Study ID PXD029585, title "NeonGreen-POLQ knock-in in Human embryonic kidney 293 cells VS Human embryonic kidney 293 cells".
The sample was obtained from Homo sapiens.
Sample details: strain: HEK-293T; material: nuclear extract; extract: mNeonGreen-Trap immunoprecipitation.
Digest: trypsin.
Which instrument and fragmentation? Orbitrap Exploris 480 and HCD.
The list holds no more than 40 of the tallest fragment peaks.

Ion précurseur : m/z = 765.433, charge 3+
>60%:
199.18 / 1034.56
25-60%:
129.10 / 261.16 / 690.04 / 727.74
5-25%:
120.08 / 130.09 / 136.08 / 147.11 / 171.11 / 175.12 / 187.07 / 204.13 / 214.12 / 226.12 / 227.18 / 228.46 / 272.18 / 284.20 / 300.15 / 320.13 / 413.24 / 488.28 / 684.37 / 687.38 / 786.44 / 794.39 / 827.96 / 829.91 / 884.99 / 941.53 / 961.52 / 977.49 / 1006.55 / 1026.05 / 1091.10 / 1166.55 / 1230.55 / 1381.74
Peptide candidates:
1) IIGELNKENDRILVAQGGLGGK (confidence 99%)
Modifications: none
Molecular formula: C99H172N30O32
Share of listed intensity explained: 74%
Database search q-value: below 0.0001
Source protein: GTP-binding protein 10 (GTPBP10, A4D1E9)
Organism: Homo sapiens
Observed mass: 2293.277 Da
Residues whose order the peaks leave open: K7-L13, A15-Q16, G17-L19
Fragment matches:
y1-H2O+	129.10
y1-NH3+	130.09
y1+	147.11
IG internal	171.11
GE internal	187.07
a2+	199.18
y2+	204.13
b2+	227.18
y3+	261.16
b3+	284.20
IGE internal	300.15
b4+	413.24
y6+	488.28
y8+	687.38
y20+++	690.04
y21+++	727.74
y9+	786.44
y16++	827.96
y17++	884.99
y18++	941.53
y20-NH3++	1026.05
y20++	1034.56
y21++	1091.10